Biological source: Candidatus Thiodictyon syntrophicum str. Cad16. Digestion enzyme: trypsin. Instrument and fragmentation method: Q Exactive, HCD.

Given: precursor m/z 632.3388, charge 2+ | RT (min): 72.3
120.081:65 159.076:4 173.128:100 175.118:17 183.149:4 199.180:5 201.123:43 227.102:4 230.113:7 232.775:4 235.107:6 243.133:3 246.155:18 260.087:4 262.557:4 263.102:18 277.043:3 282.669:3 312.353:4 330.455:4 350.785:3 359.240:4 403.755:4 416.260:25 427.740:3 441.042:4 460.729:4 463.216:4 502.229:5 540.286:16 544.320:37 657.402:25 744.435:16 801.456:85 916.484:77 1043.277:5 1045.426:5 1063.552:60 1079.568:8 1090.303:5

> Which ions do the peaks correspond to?
y1 175.12, y2 246.16, y3 359.24, y4 416.26, y5 544.32, y6 657.40, y7 744.44, y8 801.46, y9 916.48, y10 1063.55, b2 201.12, b4 463.22, b5-H2O 502.23, a2 173.13, FD-CO internal 235.11, DGS internal 260.09, FD internal 263.10, Imm-F 120.08

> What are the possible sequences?
SLFDGSLQGIAR, confident, 99%

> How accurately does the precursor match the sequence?
Theoretical m/z = 632.3382, thus error = +0.9 ppm.

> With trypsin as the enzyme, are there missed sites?
Missed sites: 0.